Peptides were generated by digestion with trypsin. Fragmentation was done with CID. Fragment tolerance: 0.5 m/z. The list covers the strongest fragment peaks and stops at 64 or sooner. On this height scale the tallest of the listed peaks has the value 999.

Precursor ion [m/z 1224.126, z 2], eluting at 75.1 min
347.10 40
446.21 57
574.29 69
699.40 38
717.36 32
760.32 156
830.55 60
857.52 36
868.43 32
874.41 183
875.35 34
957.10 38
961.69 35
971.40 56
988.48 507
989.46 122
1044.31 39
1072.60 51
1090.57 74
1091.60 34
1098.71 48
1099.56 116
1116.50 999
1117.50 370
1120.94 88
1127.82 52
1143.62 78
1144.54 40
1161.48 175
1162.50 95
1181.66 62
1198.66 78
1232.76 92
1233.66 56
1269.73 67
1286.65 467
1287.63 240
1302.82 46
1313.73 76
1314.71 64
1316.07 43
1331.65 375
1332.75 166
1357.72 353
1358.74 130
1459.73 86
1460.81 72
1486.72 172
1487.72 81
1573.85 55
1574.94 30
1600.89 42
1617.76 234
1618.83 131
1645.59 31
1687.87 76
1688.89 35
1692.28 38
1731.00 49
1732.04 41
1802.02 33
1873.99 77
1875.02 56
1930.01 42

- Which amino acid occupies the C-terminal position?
  R = arginine.

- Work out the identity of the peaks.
  347.10 (y3) | 446.21 (y4) | 574.29 (y5) | 760.32 (y6) | 874.41 (y7) | 988.48 (y8) | 1116.50 (y9) | 1286.65 (y11) | 1357.72 (y12) | 1486.72 (y13) | 1617.76 (y14) | 1802.02 (y16) | 1930.01 (y17) | 717.36 (b7) | 830.55 (b8) | 1090.57 (b10) | 1161.48 (b11) | 1232.76 (b12) | 1331.65 (b13) | 1459.73 (b14) | 1573.85 (b15) | 1687.87 (b16) | 1873.99 (b17) | 971.40 (y8-NH3) | 1099.56 (y9-NH3) | 1198.66 (y10-NH3) | 1269.73 (y11-NH3) | 699.40 (b7-H2O) | 1072.60 (b10-H2O) | 1143.62 (b11-H2O) | 1313.73 (b13-H2O) | 875.35 (y7 13C) | 989.46 (y8 13C) | 1091.60 (b10 13C) | 1117.50 (y9 13C) | 1162.50 (b11 13C) | 1233.66 (b12 13C) | 1287.63 (y11 13C) | 1332.75 (b13 13C) | 1358.74 (y12 13C) | 1460.81 (b14 13C) | 1487.72 (y13 13C) | 1574.94 (b15 13C) | 1618.83 (y14 13C) | 1688.89 (b16 13C) | 1875.02 (b17 13C)

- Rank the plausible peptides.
  GFSILQAIMEAAVQNNWQVTAR, 0.99